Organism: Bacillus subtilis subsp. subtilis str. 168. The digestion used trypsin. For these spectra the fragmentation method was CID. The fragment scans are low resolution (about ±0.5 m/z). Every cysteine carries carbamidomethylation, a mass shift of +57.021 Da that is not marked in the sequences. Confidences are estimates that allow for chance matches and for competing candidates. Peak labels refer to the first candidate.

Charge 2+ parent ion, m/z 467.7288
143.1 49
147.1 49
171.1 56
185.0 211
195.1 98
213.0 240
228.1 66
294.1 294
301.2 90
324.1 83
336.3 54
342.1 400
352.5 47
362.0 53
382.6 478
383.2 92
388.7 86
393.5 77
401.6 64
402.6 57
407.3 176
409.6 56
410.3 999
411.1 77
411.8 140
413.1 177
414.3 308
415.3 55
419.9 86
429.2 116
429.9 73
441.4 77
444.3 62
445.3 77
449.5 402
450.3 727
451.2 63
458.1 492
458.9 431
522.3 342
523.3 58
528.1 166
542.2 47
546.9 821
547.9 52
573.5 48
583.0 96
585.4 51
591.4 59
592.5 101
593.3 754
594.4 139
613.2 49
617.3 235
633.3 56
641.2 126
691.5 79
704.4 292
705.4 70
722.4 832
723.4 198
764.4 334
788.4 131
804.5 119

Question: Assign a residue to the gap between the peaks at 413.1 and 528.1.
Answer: Subtraction gives 115.0, which matches the residue mass of aspartate (D) (115.0).

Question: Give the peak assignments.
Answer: 147.1 (y1 +K), 294.1 (y2 +F), 407.3 (y3 +I), 522.3 (y4 +D), 593.3 (y5 +A), 722.4 (y6 +E), 410.3 (y7^2 +P), 213.0 (b2 +DP), 342.1 (b3 +E), 413.1 (b4 +A), 528.1 (b5 +D), 641.2 (b6 +I), 788.4 (b7 +F), 704.4 (y6-H2O), 195.1 (b2-H2O), 324.1 (b3-H2O), 185.0 (a2), 523.3 (y4 isotope), 594.4 (y5 isotope), 723.4 (y6 isotope)

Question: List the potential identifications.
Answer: DPEADIFK
Probability correct: 99%

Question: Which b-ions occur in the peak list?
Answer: b2, b3, b4, b5, b6 and b7.

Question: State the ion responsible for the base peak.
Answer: m/z 410.3 is y7^2: the last 7 residues (PEADIFK), charge 2+.

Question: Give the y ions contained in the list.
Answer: y1, y2, y3, y4, y5, y6 and y7.

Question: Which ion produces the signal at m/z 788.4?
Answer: The ion observed at m/z 788.4 is b7. It represents the first 7 residues (DPEADIF), charge 1+.